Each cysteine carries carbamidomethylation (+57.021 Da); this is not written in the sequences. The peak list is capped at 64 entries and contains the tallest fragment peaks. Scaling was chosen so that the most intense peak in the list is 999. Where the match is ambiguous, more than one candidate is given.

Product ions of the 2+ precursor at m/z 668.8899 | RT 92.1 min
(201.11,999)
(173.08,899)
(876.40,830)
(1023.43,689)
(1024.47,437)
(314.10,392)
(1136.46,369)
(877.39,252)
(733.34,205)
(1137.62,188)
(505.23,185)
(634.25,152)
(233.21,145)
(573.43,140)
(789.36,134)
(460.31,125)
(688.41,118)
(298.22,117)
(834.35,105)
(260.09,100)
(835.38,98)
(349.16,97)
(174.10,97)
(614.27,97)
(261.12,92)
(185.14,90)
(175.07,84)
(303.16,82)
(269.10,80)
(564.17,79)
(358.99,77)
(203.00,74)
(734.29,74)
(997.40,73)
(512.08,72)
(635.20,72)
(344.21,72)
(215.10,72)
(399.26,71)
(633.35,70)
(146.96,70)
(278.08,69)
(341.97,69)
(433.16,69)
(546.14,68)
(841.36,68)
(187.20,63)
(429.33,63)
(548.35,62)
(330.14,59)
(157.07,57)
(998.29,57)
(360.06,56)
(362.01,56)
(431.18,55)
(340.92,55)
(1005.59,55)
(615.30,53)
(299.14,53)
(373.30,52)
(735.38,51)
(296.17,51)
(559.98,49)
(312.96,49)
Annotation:
- 201.11: b2
- 173.08: a2
- 876.40: y8
- 1023.43: y9
- 1024.47: y9 isotope
- 314.10: b3
- 1136.46: y10
- 877.39: b8
- 1137.62: y10 isotope
- 573.43: y5
- 789.36: y7
- 460.31: y4
- 688.41: y6
- 260.09: y2
- 146.96: y1
- 433.16: a4
- 548.35: b5
- 1005.59: y9-H2O
- 373.30: y3
- 296.17: b3-H2O
Shortlist:
1. SLLFSTDLSIIK, 0.99
PTMs: none
Chemical formula: C62H105N13O19
Calculated monoisotopic mass: 1335.7650 Da
Mass error: +0.2 ppm
Share of listed intensity explained: 63%
Source protein: Hydrolase (HMPREF0389_01177, D6GSU0)
Residues the ladder does not order: S1-L2

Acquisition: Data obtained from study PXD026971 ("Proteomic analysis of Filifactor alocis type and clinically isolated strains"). Organism(s): Filifactor alocis. Sample details: material: cells; medium: fastidious anaerobe agar; time: 3 days; extract: tryptic digest (PreOmics iST). The proteins were cleaved with trypsin. Fragmentation: HCD; instrument: Orbitrap Fusion. Fragment tolerance: 0.5 m/z.